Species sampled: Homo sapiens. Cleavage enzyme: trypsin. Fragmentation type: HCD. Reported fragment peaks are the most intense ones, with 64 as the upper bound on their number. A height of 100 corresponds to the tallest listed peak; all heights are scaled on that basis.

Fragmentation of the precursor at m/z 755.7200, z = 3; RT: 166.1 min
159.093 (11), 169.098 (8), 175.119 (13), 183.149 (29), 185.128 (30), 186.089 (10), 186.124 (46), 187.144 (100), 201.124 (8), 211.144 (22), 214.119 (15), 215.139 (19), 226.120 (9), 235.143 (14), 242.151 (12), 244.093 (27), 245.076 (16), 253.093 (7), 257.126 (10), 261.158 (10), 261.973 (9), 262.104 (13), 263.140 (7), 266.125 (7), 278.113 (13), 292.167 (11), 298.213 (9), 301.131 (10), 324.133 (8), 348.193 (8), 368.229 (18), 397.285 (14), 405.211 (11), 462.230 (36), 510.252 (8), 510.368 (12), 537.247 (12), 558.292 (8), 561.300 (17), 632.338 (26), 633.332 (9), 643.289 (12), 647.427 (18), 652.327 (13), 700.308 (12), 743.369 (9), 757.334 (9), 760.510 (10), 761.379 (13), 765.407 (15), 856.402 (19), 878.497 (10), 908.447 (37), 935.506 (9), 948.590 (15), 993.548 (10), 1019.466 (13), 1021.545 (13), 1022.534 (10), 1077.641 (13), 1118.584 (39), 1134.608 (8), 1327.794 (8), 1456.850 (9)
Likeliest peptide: NVADHYGVYKPLFEAVGGSGGK
Reliability: 99%
Chemical formula: C103H153N27O31
Calculated mass: 2264.1226 Da
Error: +6.9 ppm
Matched intensity: 36%
Cleavages seen: 16 of 21
From protein: V-type proton ATPase subunit d 2 (ATP6V0D2, Q8N8Y2)
Taxon: Homo sapiens
Measured neutral mass: 2264.138 Da
Order not shown by the fragments: N1-V2, A3-H5, G20-K22
Peak identities:
y3+ +GGK 261.158
y4+ +S 348.193
y5+ +G 405.211
y6+ +G 462.230
y7+ +V 561.300
y8+ +A 632.338
y9+ +E 761.379
y10+ +F 908.447
y11+ +L 1021.545
y12+ +P 1118.584
b2+ +NV 214.119
b5+ +ADH 537.247
b6+ +Y 700.308
b7+ +G 757.334
b8+ +V 856.402
b9+ +Y 1019.466
y9-H2O+ 743.369
a2+ 186.124
internal ADH 324.133
internal PLFEA 558.292